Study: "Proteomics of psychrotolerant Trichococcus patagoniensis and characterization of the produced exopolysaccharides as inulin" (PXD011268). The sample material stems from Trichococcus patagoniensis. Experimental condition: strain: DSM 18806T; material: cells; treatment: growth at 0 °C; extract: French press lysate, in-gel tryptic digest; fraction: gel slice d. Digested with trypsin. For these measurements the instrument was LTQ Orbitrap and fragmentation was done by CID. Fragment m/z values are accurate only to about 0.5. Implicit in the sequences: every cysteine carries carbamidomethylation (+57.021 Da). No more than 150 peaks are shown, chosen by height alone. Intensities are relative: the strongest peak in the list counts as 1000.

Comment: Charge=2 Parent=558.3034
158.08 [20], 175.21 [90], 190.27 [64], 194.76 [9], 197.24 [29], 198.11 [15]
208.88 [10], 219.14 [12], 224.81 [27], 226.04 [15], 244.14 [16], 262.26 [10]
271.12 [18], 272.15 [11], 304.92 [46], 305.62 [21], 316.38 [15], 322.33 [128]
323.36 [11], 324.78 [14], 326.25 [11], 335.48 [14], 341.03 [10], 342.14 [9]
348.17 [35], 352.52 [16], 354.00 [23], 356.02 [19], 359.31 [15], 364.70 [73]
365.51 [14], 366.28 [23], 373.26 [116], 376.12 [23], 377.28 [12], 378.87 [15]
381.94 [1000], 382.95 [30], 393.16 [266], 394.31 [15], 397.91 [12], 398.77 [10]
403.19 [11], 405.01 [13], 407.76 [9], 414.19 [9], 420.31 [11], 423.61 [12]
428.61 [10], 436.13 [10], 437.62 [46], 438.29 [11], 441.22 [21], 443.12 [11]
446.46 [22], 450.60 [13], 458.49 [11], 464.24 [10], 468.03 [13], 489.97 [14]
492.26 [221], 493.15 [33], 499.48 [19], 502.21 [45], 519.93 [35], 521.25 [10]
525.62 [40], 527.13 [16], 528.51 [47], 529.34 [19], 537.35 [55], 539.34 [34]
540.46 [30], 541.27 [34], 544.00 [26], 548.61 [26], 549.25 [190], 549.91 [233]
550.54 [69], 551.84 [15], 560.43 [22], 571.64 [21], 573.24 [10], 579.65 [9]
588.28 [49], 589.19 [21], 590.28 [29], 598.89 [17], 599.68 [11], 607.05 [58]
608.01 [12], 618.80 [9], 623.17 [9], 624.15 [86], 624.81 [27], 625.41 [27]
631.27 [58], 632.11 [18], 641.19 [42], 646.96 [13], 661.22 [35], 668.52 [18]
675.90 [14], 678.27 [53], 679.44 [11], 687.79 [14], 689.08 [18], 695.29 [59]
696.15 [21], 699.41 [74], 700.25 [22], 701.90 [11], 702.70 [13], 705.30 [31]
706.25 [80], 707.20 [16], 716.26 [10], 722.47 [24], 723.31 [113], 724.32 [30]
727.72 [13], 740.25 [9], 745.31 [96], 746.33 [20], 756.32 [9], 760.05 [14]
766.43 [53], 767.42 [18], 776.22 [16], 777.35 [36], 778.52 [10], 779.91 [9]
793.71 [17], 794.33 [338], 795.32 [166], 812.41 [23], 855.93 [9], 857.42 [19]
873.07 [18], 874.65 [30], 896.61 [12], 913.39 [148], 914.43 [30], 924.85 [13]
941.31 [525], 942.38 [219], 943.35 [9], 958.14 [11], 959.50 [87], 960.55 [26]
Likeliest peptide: (-17.03)-QLENRVAFR [99%]
Theoretical neutral mass: 1114.5883 Da
Precursor error: +3.5 ppm
Intensity explained: 57%
Taxon: Trichococcus patagoniensis
Residues the ladder does not order: Q1-E3, N4-R5
Assignments: y1 = 175.21, y2 = 322.33, y3 = 393.16, y4 = 492.26, y6^2+ = 381.94, b3 = 354.00, b5 = 624.15, b6 = 723.31, b7 = 794.33, b8 = 941.31, y1-NH3 = 158.08, y3-NH3 = 376.12, y5-NH3 = 631.27, y6-NH3 = 745.31, b6-H2O = 705.30, b6-NH3 = 706.25, b7-NH3 = 777.35, a8 = 913.39, prec-H2O^2+ = 549.25, y3 iso1 = 394.31, y4 iso1 = 493.15, y5-NH3 iso1 = 632.11, b6-NH3 iso1 = 707.20, b6 iso1 = 724.32, y6-NH3 iso1 = 746.33, b7-NH3 iso1 = 778.52, b7 iso1 = 795.32, b8 iso1 = 942.38